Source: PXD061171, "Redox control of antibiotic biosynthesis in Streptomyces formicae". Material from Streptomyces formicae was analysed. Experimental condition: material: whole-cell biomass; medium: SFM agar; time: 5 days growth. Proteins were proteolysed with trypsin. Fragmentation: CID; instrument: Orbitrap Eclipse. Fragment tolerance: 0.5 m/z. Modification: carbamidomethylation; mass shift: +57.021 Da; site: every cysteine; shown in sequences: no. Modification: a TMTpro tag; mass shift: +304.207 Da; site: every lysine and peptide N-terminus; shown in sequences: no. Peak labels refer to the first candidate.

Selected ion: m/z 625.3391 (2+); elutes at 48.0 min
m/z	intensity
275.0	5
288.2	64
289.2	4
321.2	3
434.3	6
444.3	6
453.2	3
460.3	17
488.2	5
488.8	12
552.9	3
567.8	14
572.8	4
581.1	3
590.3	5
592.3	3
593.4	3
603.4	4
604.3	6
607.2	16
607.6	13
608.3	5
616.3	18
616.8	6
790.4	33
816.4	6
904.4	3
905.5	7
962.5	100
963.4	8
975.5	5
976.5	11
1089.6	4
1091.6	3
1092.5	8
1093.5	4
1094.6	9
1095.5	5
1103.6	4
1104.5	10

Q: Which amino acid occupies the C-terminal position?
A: Arginine (R).

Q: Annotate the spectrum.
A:
- 288.2: y2+ +LR
- 460.3: y4+ +GD
- 816.4: y8+
- 434.3: b1+ +E
- 604.3: b3+ +AV
- 790.4: b5+ +AD
- 962.5: b7+ +GD
- 616.3: precursor-H2O++
- 963.4: b7+ isotope

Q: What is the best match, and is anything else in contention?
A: EAVADGDLR, probability 95%

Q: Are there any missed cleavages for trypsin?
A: The peptide contains none.

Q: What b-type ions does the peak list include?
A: b1, b3, b5 and b7.